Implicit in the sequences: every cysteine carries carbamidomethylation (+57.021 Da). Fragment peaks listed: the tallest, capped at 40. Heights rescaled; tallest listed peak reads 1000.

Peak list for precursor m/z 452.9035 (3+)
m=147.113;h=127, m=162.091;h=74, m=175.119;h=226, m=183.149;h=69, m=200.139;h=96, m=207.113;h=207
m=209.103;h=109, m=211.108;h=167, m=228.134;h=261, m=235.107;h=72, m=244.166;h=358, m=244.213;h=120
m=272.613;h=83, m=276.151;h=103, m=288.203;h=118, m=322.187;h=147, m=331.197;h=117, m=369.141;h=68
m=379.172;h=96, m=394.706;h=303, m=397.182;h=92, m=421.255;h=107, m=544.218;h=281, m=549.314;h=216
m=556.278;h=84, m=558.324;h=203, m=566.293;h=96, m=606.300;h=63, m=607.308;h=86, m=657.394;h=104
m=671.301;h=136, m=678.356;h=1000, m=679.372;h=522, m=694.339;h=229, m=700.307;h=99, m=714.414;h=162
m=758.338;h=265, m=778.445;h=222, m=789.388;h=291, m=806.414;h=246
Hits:
1. AHSTM[Oxidation]VGVNLSPK - near certain
Elemental formula: C57H97N17O19S
Monoisotopic mass: 1355.6867 Da
Mass error: +1.4 ppm
Explained intensity: 26%
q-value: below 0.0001
Neutral mass: 1355.689 Da
Order not shown by the fragments: A1-H2, S3-T4, N9-L10
Peak labels: 147.113 (y1) | 244.166 (y2) | 331.197 (y3) | 558.324 (y5) | 657.394 (y6) | 714.414 (y7) | 209.103 (b2) | 397.182 (b4) | 544.218 (b5) | 272.613 (b5++) | 700.307 (b7) | 566.293 (y11-NH3++) | 379.172 (b4-H2O)
Further peaks fit a co-eluting peptide: VQEQVFR, 2+, precursor 453.25. Ions: 175.119 (y1) | 228.134 (b2) | 322.187 (y2) | 421.255 (y3) | 549.314 (y4) | 678.356 (y5) | 806.414 (y6)

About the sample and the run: Sample from Entamoeba histolytica HM-1:IMSS. Enzyme: trypsin. Mass spectrometer: Orbitrap Fusion Lumos.